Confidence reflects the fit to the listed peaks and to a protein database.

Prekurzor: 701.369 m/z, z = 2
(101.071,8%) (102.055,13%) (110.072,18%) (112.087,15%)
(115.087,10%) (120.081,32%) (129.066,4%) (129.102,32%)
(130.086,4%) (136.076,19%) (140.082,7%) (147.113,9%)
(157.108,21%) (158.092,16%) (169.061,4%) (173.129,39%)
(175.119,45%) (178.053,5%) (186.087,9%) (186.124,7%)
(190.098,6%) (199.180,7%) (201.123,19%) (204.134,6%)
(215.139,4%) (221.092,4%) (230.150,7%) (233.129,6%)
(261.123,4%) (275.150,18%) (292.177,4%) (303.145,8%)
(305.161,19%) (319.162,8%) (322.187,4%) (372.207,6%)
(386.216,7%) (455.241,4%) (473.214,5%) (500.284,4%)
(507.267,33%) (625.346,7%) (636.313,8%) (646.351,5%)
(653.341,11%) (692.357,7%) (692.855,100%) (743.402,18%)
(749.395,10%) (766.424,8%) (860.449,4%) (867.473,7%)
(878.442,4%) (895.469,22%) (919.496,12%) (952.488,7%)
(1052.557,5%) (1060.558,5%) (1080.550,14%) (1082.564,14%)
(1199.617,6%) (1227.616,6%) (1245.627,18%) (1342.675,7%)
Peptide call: RYYGILEGQFR (prob. 99%)
Elemental formula: C65H96N18O17
Calculated monoisotopic mass: 1400.7201 Da
Matched intensity: 65%
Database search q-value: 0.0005
From protein: Small ribosomal subunit protein uS4 (rpsD, A3DJK0)
Species: Acetivibrio thermocellus
Precursor neutral mass: 1400.723 Da
Order not fixed by the main ion series: G4-I5
Marked peaks: 175.119 y1, 322.187 y2, 507.267 y4, 636.313 y5, 749.395 y6, 919.496 y8, 1082.564 y9, 1245.627 y10, 653.341 b5, 766.424 b6, 895.469 b7, 952.488 b8, 1080.550 b9, 1227.616 b10, 157.108 y1-H2O, 158.092 y1-NH3, 305.161 y2-NH3, 303.145 b2-NH3, 878.442 b7-NH3, 292.177 a2, 455.241 a3, 625.346 a5, 867.473 a7, 1052.557 a9, 1199.617 a10, 692.357 precursor-H2O(2+), 692.855 precursor-NH3(2+), 186.087 GQ internal, 221.092 YG internal, 101.071 Imm-Q, 102.055 Imm-E, 112.087 Imm-R-NH3, 120.081 Imm-F, 136.076 Imm-Y

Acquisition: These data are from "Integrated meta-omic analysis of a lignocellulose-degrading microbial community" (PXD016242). Recorded for this sample: organism: SEM1b microbial consortium (Ruminiclostridium thermocellum, Coprothermobacter proteolyticus, Methanothermobacter thermautotrophicus and others); material: cells from culture; medium: spruce cellulose medium; time: 13 h. Cleaved with trypsin. MS2 spectra: HCD, acquired on Q Exactive.